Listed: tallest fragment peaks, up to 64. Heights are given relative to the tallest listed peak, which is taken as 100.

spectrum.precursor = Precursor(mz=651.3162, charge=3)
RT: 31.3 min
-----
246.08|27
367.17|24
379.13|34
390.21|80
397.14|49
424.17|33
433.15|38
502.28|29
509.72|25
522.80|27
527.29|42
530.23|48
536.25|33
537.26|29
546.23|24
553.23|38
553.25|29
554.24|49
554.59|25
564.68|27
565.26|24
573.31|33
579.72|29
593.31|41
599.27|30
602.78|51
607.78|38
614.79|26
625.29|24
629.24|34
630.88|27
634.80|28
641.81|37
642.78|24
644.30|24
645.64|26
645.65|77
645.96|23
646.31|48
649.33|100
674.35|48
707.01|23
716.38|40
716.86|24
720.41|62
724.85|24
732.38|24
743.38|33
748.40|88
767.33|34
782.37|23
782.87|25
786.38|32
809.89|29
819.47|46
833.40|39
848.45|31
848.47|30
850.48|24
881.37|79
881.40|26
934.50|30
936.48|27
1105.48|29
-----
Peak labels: 767.33 -> y6, 881.37 -> y7, 509.72 -> y8++, 1105.48 -> y9, 553.23 -> y9++, 602.78 -> y10++, 536.25 -> b4, 649.33 -> b5, 748.40 -> b6, 934.50 -> b8, 593.31 -> b10++, 527.29 -> b9-H2O++, 641.81 -> b11-H2O++, 720.41 -> a6, 645.64 -> precursor-NH3+++
Putative peptide: RSEYIVVSHNDFESNR (confidence 90%)
Modifications: none; Elemental formula: C83H126N26O29; Monoisotopic mass: 1950.9184 Da; Observed mass: 1950.927 Da; Stretches of unproven order: R1-Y4, D11-R16

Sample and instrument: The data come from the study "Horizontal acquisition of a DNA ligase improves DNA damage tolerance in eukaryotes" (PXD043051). Material from Adineta vaga was analysed. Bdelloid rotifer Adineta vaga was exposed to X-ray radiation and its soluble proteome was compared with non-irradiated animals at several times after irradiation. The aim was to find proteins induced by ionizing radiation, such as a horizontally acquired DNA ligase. Experimental condition: material: whole animal soluble protein extract. Proteolytic enzyme: trypsin. The spectra were recorded on timsTOF Pro.